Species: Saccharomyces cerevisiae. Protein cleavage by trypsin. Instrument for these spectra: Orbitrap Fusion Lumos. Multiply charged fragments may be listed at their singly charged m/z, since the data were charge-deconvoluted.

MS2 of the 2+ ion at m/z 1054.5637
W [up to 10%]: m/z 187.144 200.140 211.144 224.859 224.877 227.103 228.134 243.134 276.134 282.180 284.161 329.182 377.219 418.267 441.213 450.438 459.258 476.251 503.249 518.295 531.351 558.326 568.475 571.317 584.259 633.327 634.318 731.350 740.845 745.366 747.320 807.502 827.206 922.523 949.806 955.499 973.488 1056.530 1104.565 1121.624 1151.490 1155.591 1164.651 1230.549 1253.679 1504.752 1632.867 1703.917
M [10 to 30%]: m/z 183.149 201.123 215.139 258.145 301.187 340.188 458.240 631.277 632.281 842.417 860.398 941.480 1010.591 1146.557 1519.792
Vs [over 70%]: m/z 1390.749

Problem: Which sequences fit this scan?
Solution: SLGFALEPELEDYLLTVAK
Confidence: confident, 99%

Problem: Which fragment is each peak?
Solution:
200.140 y2-H2O+
201.123 b2+
258.145 b3+
276.134 int(GFA)
340.188 int(LEP)
418.267 y4+
458.240 b5-H2O+
476.251 b5+
531.351 y5+
584.259 int(PELED)
747.320 int(PELEDY)
807.502 y7+
922.523 y8+
1164.651 y10+
1390.749 y12+
1519.792 y13+
1632.867 y14+
1703.917 y15+

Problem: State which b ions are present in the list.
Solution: b2, b3 and b5.

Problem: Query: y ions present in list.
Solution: y4, y5, y7, y8, y10, y12, y13, y14 and y15.